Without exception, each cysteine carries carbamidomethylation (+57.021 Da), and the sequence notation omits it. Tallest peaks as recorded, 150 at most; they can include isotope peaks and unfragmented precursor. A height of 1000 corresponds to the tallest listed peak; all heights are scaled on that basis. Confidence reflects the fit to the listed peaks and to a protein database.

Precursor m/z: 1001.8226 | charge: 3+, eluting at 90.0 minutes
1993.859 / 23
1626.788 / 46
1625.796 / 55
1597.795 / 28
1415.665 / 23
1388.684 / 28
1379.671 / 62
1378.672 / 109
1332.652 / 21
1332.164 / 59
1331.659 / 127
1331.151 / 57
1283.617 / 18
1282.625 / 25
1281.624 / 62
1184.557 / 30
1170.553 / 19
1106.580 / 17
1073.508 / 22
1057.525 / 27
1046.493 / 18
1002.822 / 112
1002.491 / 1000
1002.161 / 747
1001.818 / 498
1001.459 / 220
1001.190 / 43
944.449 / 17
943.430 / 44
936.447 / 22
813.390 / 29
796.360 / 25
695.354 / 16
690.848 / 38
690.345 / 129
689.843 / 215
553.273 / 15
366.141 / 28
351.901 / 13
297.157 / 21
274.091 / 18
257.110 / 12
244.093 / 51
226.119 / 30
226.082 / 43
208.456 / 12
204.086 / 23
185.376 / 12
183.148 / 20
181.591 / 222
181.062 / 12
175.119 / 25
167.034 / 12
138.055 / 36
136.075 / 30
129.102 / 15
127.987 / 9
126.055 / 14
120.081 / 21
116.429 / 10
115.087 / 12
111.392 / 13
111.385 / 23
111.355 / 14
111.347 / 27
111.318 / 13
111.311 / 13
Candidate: ENVPENSRPATGYPLPPQIFNESQYR (0.90)
Formula: C133H199N37O43 | Calculated mass: 3002.4522 Da | Precursor error: -2.1 ppm | Cleavages seen: 10 of 25 | Protein: Adapter SH3BGRL (SH3BGRL, O75368) | Position in protein: 51-76 | Organism: Homo sapiens | Measured neutral mass: 3002.446 Da | Order not fixed by the main ion series: E1-N2, P4-Y13, P14-L15, Q18-I19, N21-E22, S23-Y25
Ion assignments:
175.12 → y1
553.27 → y4
796.36 → y6
943.43 → y7
1184.56 → y9
1281.62 → y10
1378.67 → y11
689.84 → y11++
1331.15 → y23++
244.09 → b2
1415.67 → b13
1625.80 → b15
813.39 → b15++
226.08 → b2-H2O
1597.80 → a15
226.12 → internal-PQ
120.08 → F immonium
136.08 → Y immonium
690.35 → y11++ isotope
690.85 → y11++ 2nd isotope
1282.63 → y10 isotope
1283.62 → y10 2nd isotope
1331.66 → y23++ isotope
1332.16 → y23++ 2nd isotope
1379.67 → y11 isotope
1626.79 → b15 isotope

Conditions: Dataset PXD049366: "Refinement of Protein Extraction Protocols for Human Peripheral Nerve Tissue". Sampled organism(s): Homo sapiens. The sample: material: sural nerve tissue, fresh frozen; extract: RIPA buffer, Bullet Blender. Peptides were generated by digestion with trypsin. MS2 spectra: HCD, acquired on Orbitrap Eclipse.